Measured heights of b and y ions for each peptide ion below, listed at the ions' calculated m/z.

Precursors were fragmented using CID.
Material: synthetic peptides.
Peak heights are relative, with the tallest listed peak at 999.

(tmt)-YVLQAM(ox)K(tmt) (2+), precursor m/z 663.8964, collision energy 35
376.276	833	y(1)
393.234	999	b(1)
492.302	999	b(2)
523.311	500	y(2)
594.348	500	y(3)
605.386	999	b(3)
722.407	500	y(4)
733.445	833	b(4)
804.482	500	b(5)
835.491	833	y(5)
934.559	999	y(6)
951.517	333	b(6)

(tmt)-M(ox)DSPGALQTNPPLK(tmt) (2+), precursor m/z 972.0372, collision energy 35
376.276	105	y(1)
492.233	158	b(2)
579.265	105	b(3)
586.413	105	y(3)
682.909	53	y(11)^2+
683.465	999	y(4)
797.508	105	y(5)
804.376	53	b(6)
898.556	105	y(6)
917.460	105	b(7)
1026.615	53	y(7)
1045.519	53	b(8)
1139.699	53	y(8)
1260.609	421	b(10)
1364.810	158	y(11)
1451.842	315	y(12)
1567.799	53	b(13)

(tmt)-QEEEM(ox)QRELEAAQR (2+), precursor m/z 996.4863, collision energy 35
358.229	81	b(1)
374.215	27	y(3)
445.252	999	y(4)
487.271	324	b(2)
574.294	54	y(5)
588.779	81	b(7)^2+
616.314	405	b(3)
687.378	459	y(6)
688.833	135	y(11)^2+
745.357	540	b(4)
753.354	216	y(12)^2+
774.364	54	b(10)^2+
809.883	54	b(11)^2+
816.421	216	y(7)
817.876	54	y(13)^2+
845.401	81	b(12)^2+
892.392	81	b(5)
909.430	162	b(13)^2+
972.522	81	y(8)
1020.451	27	b(6)
1100.581	81	y(9)
1176.552	54	b(7)
1247.616	135	y(10)
1305.594	135	b(8)
1376.659	108	y(11)
1418.678	27	b(9)
1505.701	81	y(12)
1547.721	378	b(10)
1618.758	27	b(11)
1817.854	135	b(13)

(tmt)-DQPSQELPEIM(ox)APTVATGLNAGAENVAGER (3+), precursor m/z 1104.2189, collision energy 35
345.197	24	b(1)
361.183	84	y(3)
423.209	12	y(8)^2+
432.220	84	y(4)
473.256	72	b(2)
487.239	60	y(10)^2+
531.289	60	y(5)
544.260	36	y(11)^2+
570.308	48	b(3)
600.802	36	y(12)^2+
629.313	36	y(13)^2+
645.331	169	y(6)
657.341	84	b(4)
679.837	36	y(14)^2+
715.355	24	y(15)^2+
764.889	48	y(16)^2+
774.374	180	y(7)
785.399	120	b(5)
815.413	48	y(17)^2+
845.411	108	y(8)
863.940	96	y(18)^2+
899.458	132	y(19)^2+
902.433	409	y(9)
914.442	325	b(6)
972.976	108	y(20)^2+
973.470	349	y(10)
1027.526	999	b(7)
1029.518	349	y(21)^2+
1087.513	337	y(11)
1094.039	12	y(22)^2+
1124.578	132	b(8)
1142.566	241	y(23)^2+
1199.108	72	y(24)^2+
1200.597	108	y(12)
1253.621	144	b(9)
1257.618	241	y(13)
1263.629	72	y(25)^2+
1327.658	36	y(26)^2+
1358.666	132	y(14)
1366.705	193	b(10)
1371.174	72	y(27)^2+
1419.701	36	y(28)^2+
1429.703	156	y(15)
1483.730	48	y(29)^2+
1513.741	120	b(11)
1528.771	24	y(16)
1584.778	156	b(12)
1681.830	12	b(13)
1726.872	48	y(18)
1782.878	48	b(14)
1881.947	48	b(15)
1952.984	12	b(16)